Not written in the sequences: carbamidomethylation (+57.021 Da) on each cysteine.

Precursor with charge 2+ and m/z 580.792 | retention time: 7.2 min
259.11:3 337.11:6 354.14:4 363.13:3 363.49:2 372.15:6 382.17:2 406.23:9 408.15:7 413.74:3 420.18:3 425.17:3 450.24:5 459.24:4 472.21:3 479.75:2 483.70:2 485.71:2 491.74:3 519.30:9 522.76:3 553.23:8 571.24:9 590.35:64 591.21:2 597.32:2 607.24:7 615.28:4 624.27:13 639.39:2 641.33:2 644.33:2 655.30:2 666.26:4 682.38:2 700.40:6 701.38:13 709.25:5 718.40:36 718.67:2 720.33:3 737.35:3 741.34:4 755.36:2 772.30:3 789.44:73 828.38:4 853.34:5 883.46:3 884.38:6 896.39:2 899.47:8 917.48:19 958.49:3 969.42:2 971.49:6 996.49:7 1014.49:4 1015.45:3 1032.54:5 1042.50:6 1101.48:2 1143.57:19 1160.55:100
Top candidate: ENQAQAISTAK - confident, 99%
PTMs: none | Chemical formula: C47H81N15O19 | Cleavages seen: 5 of 10 | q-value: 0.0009 | Protein match: E2 ubiquitin-conjugating enzyme (PDIGIT_LOCUS1473, A0A9W4U3A7) | Protein positions: 131-141 | Observed mass: 1159.569 Da | Residues whose order the peaks leave open: E1-Q3, S8-K11
Peak labels:
y8: 789.44
y6: 590.35
y7: 718.40
b6-18: 624.27
y7-17: 701.38
y4: 406.23
b5: 571.24
y5: 519.30
b5-18: 553.23
b3: 372.15
y7-18: 700.40
b3-18: 354.14
b4-18: 425.17
b7-18: 737.35
b7: 755.36

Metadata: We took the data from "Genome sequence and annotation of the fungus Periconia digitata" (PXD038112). Sampled organism(s): Periconia digitata. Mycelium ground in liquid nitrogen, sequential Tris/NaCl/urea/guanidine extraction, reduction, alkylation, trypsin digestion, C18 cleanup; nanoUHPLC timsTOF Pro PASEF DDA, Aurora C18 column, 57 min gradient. The sample: strain: Y3 (CNCM I-4278); material: mycelium. Digestion enzyme: trypsin. For these measurements the instrument was timsTOF Pro.